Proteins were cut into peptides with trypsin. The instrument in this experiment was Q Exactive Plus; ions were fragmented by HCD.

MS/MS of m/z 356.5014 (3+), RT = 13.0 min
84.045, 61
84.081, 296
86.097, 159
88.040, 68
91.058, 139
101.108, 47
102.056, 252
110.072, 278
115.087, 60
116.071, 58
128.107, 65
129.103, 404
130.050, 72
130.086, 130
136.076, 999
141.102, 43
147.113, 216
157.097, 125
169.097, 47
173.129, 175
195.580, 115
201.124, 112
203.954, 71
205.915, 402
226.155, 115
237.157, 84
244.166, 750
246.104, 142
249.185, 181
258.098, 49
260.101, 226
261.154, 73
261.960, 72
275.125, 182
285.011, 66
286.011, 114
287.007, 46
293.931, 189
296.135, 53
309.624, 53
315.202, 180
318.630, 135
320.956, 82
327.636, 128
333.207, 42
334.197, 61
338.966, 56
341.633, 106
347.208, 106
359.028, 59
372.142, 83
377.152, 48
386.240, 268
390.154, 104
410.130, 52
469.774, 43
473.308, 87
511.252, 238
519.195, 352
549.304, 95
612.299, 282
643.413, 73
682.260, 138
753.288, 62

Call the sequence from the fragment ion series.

Neutral mass 1066.482 Da (precursor m/z 356.5014, 3+).

Take water plus a proton (19.018) as the start and read the y series from the C-terminus:
y1 147.113: +128.095 = K
y2 244.166: +97.053 = P
y3 315.202: +71.036 = A
y4 386.240: +71.038 = A
y5 549.304: +163.064 = Y
From the end of the y ladder to the whole peptide (MH+): 518.19 = residues left unassigned

b series from the N-terminal end, starting value H+ (1.007):
b2 275.125: +274.118 = tentatively H + H
b3 390.154: +115.029 = D
b4 519.195: +129.041 = E
b5 682.260: +163.065 = Y
b6 753.288: +71.028 = A
Spacing between the final b ion and MH+ minus water: 296.19 = residues left unassigned

Together the steps give <gap 274.118>DEYAAPK, with each open stretch written as its mass.

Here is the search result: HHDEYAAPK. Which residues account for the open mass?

274.118 = HH (calculated 274.118)
Its calculated mass is 1066.483 Da, and the precursor gives 1066.482.

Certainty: secure, 99%
Ion assignments: 84.045 [Imm-E-H2O] | 84.081 [Imm-K-NH3] | 88.040 [Imm-D] | 101.108 [Imm-K] | 102.056 [Imm-E] | 110.072 [Imm-H] | 129.103 [y1-H2O] | 130.086 [y1-NH3] | 136.076 [Imm-Y] | 141.102 [AP-CO internal] | 147.113 [y1] | 169.097 [AP internal] | 195.580 [b3²⁺] | 226.155 [y2-H2O] | 244.166 [y2] | 260.101 [b4²⁺] | 275.125 [b2] | 315.202 [y3] | 341.633 [b5²⁺] | 372.142 [b3-H2O] | 377.152 [b6²⁺] | 386.240 [y4] | 390.154 [b3] | 519.195 [b4] | 549.304 [y5] | 682.260 [b5] | 753.288 [b6]